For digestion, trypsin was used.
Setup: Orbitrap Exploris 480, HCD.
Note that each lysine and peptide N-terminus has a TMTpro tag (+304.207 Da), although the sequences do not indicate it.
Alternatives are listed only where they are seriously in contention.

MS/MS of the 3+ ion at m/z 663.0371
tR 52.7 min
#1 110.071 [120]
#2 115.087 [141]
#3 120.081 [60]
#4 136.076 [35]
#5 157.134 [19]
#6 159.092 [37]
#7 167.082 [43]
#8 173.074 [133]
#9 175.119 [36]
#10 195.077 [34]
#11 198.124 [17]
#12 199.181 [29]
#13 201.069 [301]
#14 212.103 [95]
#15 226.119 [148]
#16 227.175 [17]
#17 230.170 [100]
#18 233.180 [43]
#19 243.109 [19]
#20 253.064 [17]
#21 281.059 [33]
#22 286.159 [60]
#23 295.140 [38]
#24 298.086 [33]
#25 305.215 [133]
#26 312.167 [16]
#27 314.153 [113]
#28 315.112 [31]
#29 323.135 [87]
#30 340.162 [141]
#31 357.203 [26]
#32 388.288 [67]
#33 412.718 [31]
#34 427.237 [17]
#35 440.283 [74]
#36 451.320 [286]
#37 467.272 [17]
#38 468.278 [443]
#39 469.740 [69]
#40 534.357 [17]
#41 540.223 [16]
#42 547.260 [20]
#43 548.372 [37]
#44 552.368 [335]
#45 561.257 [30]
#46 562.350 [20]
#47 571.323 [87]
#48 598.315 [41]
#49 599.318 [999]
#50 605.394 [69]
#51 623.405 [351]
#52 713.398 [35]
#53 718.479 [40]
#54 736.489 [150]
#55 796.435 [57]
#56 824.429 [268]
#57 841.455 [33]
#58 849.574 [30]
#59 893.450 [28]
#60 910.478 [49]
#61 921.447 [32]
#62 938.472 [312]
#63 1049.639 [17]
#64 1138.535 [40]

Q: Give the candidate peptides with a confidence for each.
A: YMPQNPCIIATK
Estimated probability: 99%

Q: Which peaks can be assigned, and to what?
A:
immonium Y	136.076
int PC-CO	173.074
int PQ-CO	198.124
int II-CO	199.181
int PC	201.069
int NP	212.103
int PQ	226.119
int II	227.175
int QN	243.109
tag ion	305.215
int PCI	314.153
int NPC	315.112
int PQN	340.162
int PCII	427.237
a1	440.283
y1	451.320
b1	468.278
y2-H2O	534.357
int PQNPC	540.223
y2	552.368
a2	571.323
b2	599.318
y3-H2O	605.394
y3	623.405
y4-H2O	718.479
y4	736.489
a4	796.435
b4	824.429
y5	849.574
a5	910.478
b5-NH3	921.447
b5	938.472
y7	1049.639
b7	1138.535